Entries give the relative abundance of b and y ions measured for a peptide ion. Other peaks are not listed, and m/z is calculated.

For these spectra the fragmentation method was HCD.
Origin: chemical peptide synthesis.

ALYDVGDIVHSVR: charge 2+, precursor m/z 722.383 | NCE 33
175.119 ... 14 y1
185.128 ... 43 b2
274.187 ... 5 y2
348.192 ... 8 b3
355.719 ... 1 y6(2+)
361.219 ... 21 y3
413.233 ... 2 y7(2+)
441.743 ... 8 y8(2+)
463.219 ... 29 b4
491.277 ... 23 y9(2+)
498.278 ... 33 y4
548.791 ... 13 y10(2+)
562.287 ... 5 b5
597.347 ... 30 y5
619.309 ... 1 b6
630.323 ... 31 y11(2+)
635.327 ... 2 b12(2+)
686.865 ... 4 y12(2+)
710.431 ... 30 y6
734.336 ... 3 b7
825.458 ... 16 y7
847.420 ... 2 b8
882.479 ... 100 y8
946.488 ... 1 b9
981.548 ... 33 y9
1096.575 ... 41 y10
1170.579 ... 1 b11
1259.638 ... 25 y11
1269.647 ... 1 b12
1372.722 ... 1 y12

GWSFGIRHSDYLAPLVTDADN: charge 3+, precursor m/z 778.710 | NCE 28
133.061 ... 41 y1
244.108 ... 4 b2
248.088 ... 29 y2
319.125 ... 6 y3
331.140 ... 3 b3
535.199 ... 9 y5
572.270 ... 16 b10(2+)
653.802 ... 25 b11(2+)
710.344 ... 31 b12(2+)
745.862 ... 100 b13(2+)
794.389 ... 35 b14(2+)
804.415 ... 4 b7
844.405 ... 7 y8
850.931 ... 57 b15(2+)
900.450 ... 20 y16(2+)
900.465 ... 20 b16(2+)
915.442 ... 3 y9
1008.502 ... 15 b18(2+)
1028.506 ... 5 b9
1028.526 ... 5 y10
1101.534 ... 5 b20(2+)
1143.533 ... 9 b10
1419.680 ... 7 b12
1490.718 ... 29 b13

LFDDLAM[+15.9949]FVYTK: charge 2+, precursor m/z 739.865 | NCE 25
147.113 ... 11 y1
248.160 ... 24 y2
261.160 ... 56 b2
376.187 ... 23 b3
411.224 ... 55 y3
438.220 ... 1 y7(2+)
491.214 ... 32 b4
494.762 ... 2 y8(2+)
510.292 ... 14 y4
552.276 ... 1 y9(2+)
604.298 ... 15 b5
609.789 ... 5 y10(2+)
657.361 ... 20 y5
675.335 ... 8 b6
683.323 ... 18 y11(2+)
804.396 ... 32 y6
822.370 ... 5 b7
875.433 ... 79 y7
969.439 ... 5 b8
988.517 ... 21 y8
1068.507 ... 10 b9
1103.544 ... 26 y9
1218.571 ... 100 y10
1231.570 ... 4 b10
1332.618 ... 2 b11
1365.640 ... 11 y11

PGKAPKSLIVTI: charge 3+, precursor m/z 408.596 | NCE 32
132.102 ... 100 y1
155.081 ... 12 b2
233.150 ... 85 y2
283.176 ... 25 b3
290.184 ... 8 b6(2+)
332.218 ... 1 y3
333.700 ... 6 b7(2+)
354.214 ... 43 b4
387.260 ... 2 y7(2+)
390.242 ... 52 b8(2+)
446.784 ... 70 b9(2+)
451.266 ... 3 b5
496.319 ... 16 b10(2+)
546.842 ... 2 b11(2+)
579.361 ... 10 b6
666.393 ... 5 b7
779.477 ... 19 b8
892.561 ... 14 b9
991.630 ... 2 b10

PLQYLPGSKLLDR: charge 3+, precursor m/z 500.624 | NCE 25
175.119 ... 10 y1
211.144 ... 36 b2
258.661 ... 1 y4(2+)
290.146 ... 2 y2
322.708 ... 2 y5(2+)
339.203 ... 22 b3
366.224 ... 2 y6(2+)
403.230 ... 7 y3
443.261 ... 44 y8(2+)
499.803 ... 19 y9(2+)
502.266 ... 12 b4
516.314 ... 14 y4
549.321 ... 1 b10(2+)
581.335 ... 42 y10(2+)
615.350 ... 11 b5
645.364 ... 100 y11(2+)
663.377 ... 4 b12(2+)
701.906 ... 48 y12(2+)
731.441 ... 2 y6
769.424 ... 2 b7
788.462 ... 4 y7
885.515 ... 25 y8
998.599 ... 4 y9
1161.663 ... 2 y10

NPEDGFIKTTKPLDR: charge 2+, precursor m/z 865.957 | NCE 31
175.119 ... 100 y1
212.103 ... 24 b2
341.146 ... 16 b3
403.230 ... 9 y3
456.173 ... 17 b4
479.788 ... 11 y8(2+)
500.283 ... 74 y4
513.194 ... 15 b5
628.378 ... 12 y5
638.375 ... 33 y11(2+)
660.262 ... 11 b6
695.888 ... 30 y12(2+)
729.425 ... 42 y6
760.409 ... 9 y13(2+)
773.346 ... 12 b7
808.936 ... 73 y14(2+)
830.473 ... 100 y7

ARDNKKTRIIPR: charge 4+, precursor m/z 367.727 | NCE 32
175.119 ... 45 y1
228.146 ... 11 b2
272.172 ... 21 y2
327.724 ... 8 y5(2+)
343.172 ... 37 b3
378.248 ... 64 y6(2+)
414.254 ... 9 y10(3+)
442.295 ... 100 y7(2+)
457.215 ... 11 b4
498.340 ... 13 y4
506.343 ... 30 y8(2+)

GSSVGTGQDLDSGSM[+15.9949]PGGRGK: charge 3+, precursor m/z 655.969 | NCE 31
145.061 ... 7 b2
147.113 ... 7 y1
204.134 ... 4 y2
232.093 ... 6 b3
286.169 ... 7 y6(2+)
475.230 ... 7 y10(2+)
571.331 ... 33 y6
589.285 ... 5 y12(2+)
646.799 ... 18 y13(2+)
718.366 ... 4 y7
739.339 ... 29 y15(2+)
789.862 ... 32 y16(2+)
818.373 ... 100 y17(2+)
867.907 ... 17 y18(2+)
911.423 ... 13 y19(2+)
949.452 ... 9 y10
1064.479 ... 8 y11

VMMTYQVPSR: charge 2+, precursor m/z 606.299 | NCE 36
175.119 ... 19 y1
231.116 ... 48 b2
262.151 ... 1 y2
359.204 ... 55 y3
362.157 ... 3 b3
458.272 ... 31 y4
463.204 ... 1 b4
586.331 ... 42 y5
749.394 ... 60 y6
850.442 ... 84 y7
981.482 ... 100 y8
1112.523 ... 16 y9

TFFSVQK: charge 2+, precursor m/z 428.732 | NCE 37
147.113 ... 48 y1
249.123 ... 47 b2
275.171 ... 96 y2
374.240 ... 49 y3
396.192 ... 1 b3
461.272 ... 84 y4
483.224 ... 1 b4
608.340 ... 100 y5
755.409 ... 9 y6

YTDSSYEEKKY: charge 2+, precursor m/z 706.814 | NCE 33
182.081 ... 12 y1
265.118 ... 74 b2
310.176 ... 53 y2
380.145 ... 29 b3
438.271 ... 50 y3
467.177 ... 15 b4
473.729 ... 5 y7(2+)
517.245 ... 22 y8(2+)
554.209 ... 7 b5
567.314 ... 25 y4
574.759 ... 33 y9(2+)
616.278 ... 15 b10(2+)
625.283 ... 56 y10(2+)
696.356 ... 24 y5
859.420 ... 29 y6
946.452 ... 36 y7
1033.484 ... 60 y8
1148.511 ... 100 y9
1231.548 ... 11 b10
1249.558 ... 49 y10

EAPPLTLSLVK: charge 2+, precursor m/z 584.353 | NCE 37
147.113 ... 42 y1
201.087 ... 13 b2
246.181 ... 19 y2
280.194 ... 7 y5(2+)
359.265 ... 6 y3
387.260 ... 1 y7(2+)
435.787 ... 56 y8(2+)
446.297 ... 18 y4
484.313 ... 100 y9(2+)
559.381 ... 14 y5
660.429 ... 54 y6
773.513 ... 32 y7
870.566 ... 98 y8
967.619 ... 21 y9